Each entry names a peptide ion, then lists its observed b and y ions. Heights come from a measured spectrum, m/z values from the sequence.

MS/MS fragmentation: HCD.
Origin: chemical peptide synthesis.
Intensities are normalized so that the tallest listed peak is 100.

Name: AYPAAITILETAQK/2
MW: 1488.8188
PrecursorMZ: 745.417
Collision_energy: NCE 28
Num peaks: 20
147.1128 3 y1
235.1077 7 b2
275.1714 2 y2
332.1605 5 b3
346.2085 4 y3
403.1976 3 b4
447.2562 8 y4
474.2347 9 b5
576.2988 11 y5
587.3188 5 b6
628.3665 100 y12^2+
688.3665 2 b7
689.3828 20 y6
709.8981 4 y13^2+
802.4669 16 y7
903.5146 51 y8
1016.5986 23 y9
1087.6357 24 y10
1158.6729 12 y11
1255.7256 22 y12

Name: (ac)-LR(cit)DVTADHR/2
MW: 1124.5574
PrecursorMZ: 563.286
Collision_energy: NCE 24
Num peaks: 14
175.1190 10 y1
312.1779 34 y2
313.1870 15 b2
349.6826 4 y6^2+
407.1961 14 y7^2+
427.2048 7 y3
428.2140 31 b3
485.7387 46 y8^2+
498.2419 21 y4
527.2824 7 b4
599.2896 61 y5
628.3301 5 b5
698.3580 25 y6
813.3849 100 y7

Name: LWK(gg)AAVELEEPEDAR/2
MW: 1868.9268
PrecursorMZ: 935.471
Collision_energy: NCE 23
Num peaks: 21
175.1190 10 y1
246.1561 15 y2
300.1707 11 b2
542.3085 52 b3
587.2784 50 y5
613.3456 32 b4
684.3828 30 b5
716.3210 30 y6
783.4512 43 b6
785.8890 100 y13^2+
845.3635 36 y7
878.9286 23 y14^2+
912.4938 27 b7
958.4476 41 y8
1025.5779 23 b8
1087.4902 66 y9
1154.6205 21 b9
1186.5586 33 y10
1257.5957 52 y11
1283.6631 32 b10
1328.6328 84 y12

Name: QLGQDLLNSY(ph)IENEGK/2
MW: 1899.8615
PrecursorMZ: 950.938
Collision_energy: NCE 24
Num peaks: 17
147.1128 11 y1
204.1343 28 y2
242.1499 9 b2
299.1714 8 b3
333.1768 7 y3
447.2198 30 y4
576.2624 32 y5
655.3409 7 b6
689.3464 27 y6
768.4250 18 b7
830.3667 36 y14^2+
932.3761 36 y7
1019.4081 57 y8
1133.4510 100 y9
1246.5352 74 y10
1359.6191 26 y11
1474.6461 22 y12

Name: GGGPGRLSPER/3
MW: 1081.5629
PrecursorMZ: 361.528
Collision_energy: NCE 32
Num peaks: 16
115.0502 27 b2
172.0717 6 b3
175.1190 36 y1
201.1108 8 y3^2+
269.1244 2 b4
304.1616 6 y2
379.2194 2 y6^2+
390.2116 1 b9^2+
401.2143 37 y3
407.7301 100 y7^2+
456.2565 85 y8^2+
482.2470 2 b6
484.7672 46 y9^2+
488.2463 14 y4
513.2780 9 y10^2+
601.3304 12 y5

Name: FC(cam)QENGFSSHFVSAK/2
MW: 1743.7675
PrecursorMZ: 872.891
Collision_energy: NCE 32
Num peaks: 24
147.1128 35 y1
218.1499 22 y2
305.1819 100 y3
308.1064 93 b2
404.2504 44 y4
436.1649 32 b3
551.3188 47 y5
565.2075 24 b4
590.7909 6 y11^2+
655.3122 5 y12^2+
688.3777 34 y6
719.3415 14 y13^2+
775.4097 27 y7
799.3568 25 y14^2+
862.4418 70 y8
1009.5101 29 y9
1066.5316 65 y10
1180.5746 67 y11
1194.4633 13 b10
1309.6172 58 y12
1341.5317 19 b11
1437.6757 28 y13
1440.6001 14 b12
1527.6321 4 b13